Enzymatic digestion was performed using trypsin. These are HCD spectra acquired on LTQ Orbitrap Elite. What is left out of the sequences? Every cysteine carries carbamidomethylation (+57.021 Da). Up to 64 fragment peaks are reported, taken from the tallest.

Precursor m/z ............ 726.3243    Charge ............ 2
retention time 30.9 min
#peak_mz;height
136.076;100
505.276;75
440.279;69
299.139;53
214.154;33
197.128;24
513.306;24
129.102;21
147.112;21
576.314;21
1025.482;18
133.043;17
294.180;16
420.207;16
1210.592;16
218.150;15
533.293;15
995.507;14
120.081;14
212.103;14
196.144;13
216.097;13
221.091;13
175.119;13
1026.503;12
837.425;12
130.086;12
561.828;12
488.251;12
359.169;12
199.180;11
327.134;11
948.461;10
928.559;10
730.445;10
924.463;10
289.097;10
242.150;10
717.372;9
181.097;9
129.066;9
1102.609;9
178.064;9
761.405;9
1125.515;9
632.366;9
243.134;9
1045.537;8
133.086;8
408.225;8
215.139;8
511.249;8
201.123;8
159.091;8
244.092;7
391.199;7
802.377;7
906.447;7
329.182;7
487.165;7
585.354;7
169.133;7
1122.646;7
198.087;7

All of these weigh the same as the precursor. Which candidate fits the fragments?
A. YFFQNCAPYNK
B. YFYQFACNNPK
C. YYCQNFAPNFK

C (YYCQNFAPNFK).

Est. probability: 99%
Matched peaks: 120.08 immonium F, 129.10 y(1)-18, 130.09 y(1)-17, 133.04 immonium C(cam), 136.08 immonium Y, 147.11 y(1), 294.18 y(2), 299.14 a(2), 327.13 b(2), 359.17 PNF internal, 391.20 y(3)-17, 408.23 y(3), 487.17 b(3), 488.25 y(4)-17, 505.28 y(4), 576.31 y(5), 837.43 y(7), 948.46 y(8)-17, 1125.52 y(9)
Probably mixed in: QISQAYEVLSDAK, 2+, precursor 726.37. Ions: 218.15 y(2), 242.15 b(2), 329.18 b(3), 420.21 y(4), 533.29 y(5), 761.41 y(7), 924.46 y(8), 995.51 y(9), 1210.59 y(11)